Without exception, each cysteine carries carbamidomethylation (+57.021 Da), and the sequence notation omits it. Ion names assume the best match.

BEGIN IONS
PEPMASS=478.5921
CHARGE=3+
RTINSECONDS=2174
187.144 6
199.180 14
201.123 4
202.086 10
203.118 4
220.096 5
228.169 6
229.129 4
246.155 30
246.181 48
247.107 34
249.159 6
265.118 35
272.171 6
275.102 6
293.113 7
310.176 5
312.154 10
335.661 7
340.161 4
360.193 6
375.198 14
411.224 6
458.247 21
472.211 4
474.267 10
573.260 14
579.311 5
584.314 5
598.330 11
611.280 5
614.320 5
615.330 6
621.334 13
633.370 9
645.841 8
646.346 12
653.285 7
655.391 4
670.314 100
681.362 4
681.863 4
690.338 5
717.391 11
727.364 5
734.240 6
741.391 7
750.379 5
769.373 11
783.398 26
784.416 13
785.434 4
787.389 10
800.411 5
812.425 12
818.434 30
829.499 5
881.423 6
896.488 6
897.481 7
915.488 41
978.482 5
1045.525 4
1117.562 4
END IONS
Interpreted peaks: y2 +VK 246.181 | y5 +RED 646.346 | y7 +TA 818.434 | y8 +P 915.488 | y8^2 458.247 | b2 +EY 293.113 | y2-H2O 228.169 | y8-H2O 897.481 | b2-H2O 275.102 | a2 265.118 | int ARED 472.211 | int PTARED 670.314
First choice: EYILPTAREDVK - 0.99
Modifications: none
Formula: C64H104N16O21
Calculated monoisotopic mass: 1432.7562 Da
Precursor mass error: -1.2 ppm
Share of listed intensity explained: 42%
Bonds covered: 5 of 11
Species: Leishmania mexicana

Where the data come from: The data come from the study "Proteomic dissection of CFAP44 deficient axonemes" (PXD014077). Sample from Leishmania mexicana MHOM/GT/2001/U1103. Proteins were cut into peptides with trypsin. Instrument used: Q Exactive. Fragmentation used: HCD.